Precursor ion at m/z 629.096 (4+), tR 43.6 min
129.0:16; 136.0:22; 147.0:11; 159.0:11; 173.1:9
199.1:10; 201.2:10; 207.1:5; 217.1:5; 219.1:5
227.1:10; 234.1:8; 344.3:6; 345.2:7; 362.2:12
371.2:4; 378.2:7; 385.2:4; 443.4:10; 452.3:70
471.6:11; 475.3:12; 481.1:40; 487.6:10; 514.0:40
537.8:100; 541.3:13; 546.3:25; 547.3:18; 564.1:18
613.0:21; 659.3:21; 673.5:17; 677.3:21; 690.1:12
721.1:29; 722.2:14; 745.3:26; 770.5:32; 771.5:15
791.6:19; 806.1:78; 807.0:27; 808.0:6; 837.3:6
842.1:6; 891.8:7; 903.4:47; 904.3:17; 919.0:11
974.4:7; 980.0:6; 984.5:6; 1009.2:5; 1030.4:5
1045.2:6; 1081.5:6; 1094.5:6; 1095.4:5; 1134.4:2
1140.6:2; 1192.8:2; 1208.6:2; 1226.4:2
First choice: VARPFRRPLFAEVAPELDASGSK
Certainty: very strong
Mods: none
Chemical formula: C113H181N33O32
Theoretical neutral mass: 2512.3550 Da
Explained intensity: 53%
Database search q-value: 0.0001
Protein: Melanoma-associated antigen E1 (Magee1, Q6PCZ4)
Measured neutral mass: 2512.355 Da
Ions assigned:
ion	m/z
b14(2+) or y8	806.1
y9(2+)	452.3
y9	903.4
b12(3+)	481.1
b13(3+)	514.0
b13(2+)	770.5
b12(2+)	721.1
y6-H2O	546.3
b16(3+)	613.0
y7-H2O	659.3
y7	677.3
y6	564.1
y9 M+1	904.3
y1-H2O	129.0
b16(2+)	919.0
y1	147.0
y10(2+)	487.6
y2	234.1
y10	974.4
y4	378.2
y20(2+)	1094.5
y2-NH3	217.1
b21(2+)	1140.6

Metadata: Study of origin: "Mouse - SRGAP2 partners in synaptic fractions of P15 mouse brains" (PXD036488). Derived from Mus musculus. Sample conditions: strain: Swiss; material: brain synaptic membrane fraction; time: postnatal day 15; extract: co-immunoprecipitation, on-bead tryptic digest. Cleavage enzyme: trypsin. Peptides were fragmented with HCD and the spectra were recorded on Orbitrap Fusion. Low-resolution MS/MS; allow 0.5 m/z on fragment masses.